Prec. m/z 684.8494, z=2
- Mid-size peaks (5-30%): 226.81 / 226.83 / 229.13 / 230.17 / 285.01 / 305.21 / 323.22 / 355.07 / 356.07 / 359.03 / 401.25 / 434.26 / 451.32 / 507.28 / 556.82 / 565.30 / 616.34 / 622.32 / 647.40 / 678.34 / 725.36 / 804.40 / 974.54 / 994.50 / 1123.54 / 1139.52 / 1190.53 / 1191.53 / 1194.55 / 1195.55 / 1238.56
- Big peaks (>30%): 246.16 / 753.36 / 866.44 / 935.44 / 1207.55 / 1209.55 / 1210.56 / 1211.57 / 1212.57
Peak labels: y2 246.16 | y5 616.34 | y7 804.40 | y8 935.44 | b1 434.26 | b2 565.30 | b3 622.32 | b4 753.36 | b5 866.44 | b6 994.50 | b7 1123.54 | y2-NH3 229.13 | tag ion 305.21
Hits: {"[TMTpro]-EMGMLQEAR": "almost certain"}
Mods: a TMTpro tag on the N-terminus | Calculated monoisotopic mass: 1367.6862 Da | Precursor mass error: -1.4 ppm | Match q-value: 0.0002 | From protein: Uncharacterized protein (Bd2490, Q6MKB5)

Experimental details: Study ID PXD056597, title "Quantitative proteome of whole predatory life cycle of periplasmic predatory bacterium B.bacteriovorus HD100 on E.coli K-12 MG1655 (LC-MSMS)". The analysed material came from Bdellovibrio bacteriovorus HD100. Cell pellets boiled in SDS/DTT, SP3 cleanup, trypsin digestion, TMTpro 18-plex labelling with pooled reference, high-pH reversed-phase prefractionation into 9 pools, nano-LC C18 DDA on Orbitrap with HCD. The sample: strain: HD100 and K-12 MG1655; material: cell pellet; genotype: wild type; medium: Ca/HEPES buffer. Protease used: trypsin. Recorded on Orbitrap Fusion Lumos.